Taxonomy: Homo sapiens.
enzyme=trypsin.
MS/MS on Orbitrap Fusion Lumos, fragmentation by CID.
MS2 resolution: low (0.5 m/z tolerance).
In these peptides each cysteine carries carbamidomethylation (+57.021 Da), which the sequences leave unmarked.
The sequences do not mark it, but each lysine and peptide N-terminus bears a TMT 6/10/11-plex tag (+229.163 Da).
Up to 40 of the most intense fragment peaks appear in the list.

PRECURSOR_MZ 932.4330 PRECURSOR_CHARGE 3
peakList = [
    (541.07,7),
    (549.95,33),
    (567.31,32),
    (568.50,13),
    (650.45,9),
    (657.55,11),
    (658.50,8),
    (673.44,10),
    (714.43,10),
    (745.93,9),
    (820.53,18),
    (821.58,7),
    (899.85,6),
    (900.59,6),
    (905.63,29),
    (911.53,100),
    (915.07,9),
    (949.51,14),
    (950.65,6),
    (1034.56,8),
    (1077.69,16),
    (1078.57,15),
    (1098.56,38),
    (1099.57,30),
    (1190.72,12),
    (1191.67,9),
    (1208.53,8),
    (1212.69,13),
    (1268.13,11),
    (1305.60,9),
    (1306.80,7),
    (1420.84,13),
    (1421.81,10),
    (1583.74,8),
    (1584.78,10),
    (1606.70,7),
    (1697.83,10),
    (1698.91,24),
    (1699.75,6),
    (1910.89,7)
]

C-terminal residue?
R, arginine.

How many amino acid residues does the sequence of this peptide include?
22 residues long.

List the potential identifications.
DINTFEQIDDYNPDTAM(+15.99)PAHSR
Match confidence: 99%
Other candidates: none in contention

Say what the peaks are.
y10++ 549.95
y5 567.31
y5 iso1 568.50
b4 673.44
y6 714.43
y13++ 745.93
b5 820.53
b5 iso1 821.58
y16-H2O++ 915.07
b6 949.51
b6 iso1 950.65
b7 1077.69
y10 1098.56
y10 iso1 1099.57
b8 1190.72
b8 iso1 1191.67
y11 1212.69
b9 1305.60
b10 1420.84
b10 iso1 1421.81
b11 1583.74
b11 iso1 1584.78
b12 1697.83

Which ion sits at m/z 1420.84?
Ion b10 is the peak at m/z 1420.84: the first 10 residues (DINTFEQIDD), charge 1+.

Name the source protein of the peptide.
Exonuclease 1 (EXO1, Q9UQ84), residues 331 to 352.

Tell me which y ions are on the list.
y5, y6, y10, y11 and y13.

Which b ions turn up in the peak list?
b4, b5, b6, b7, b8, b9, b10, b11 and b12.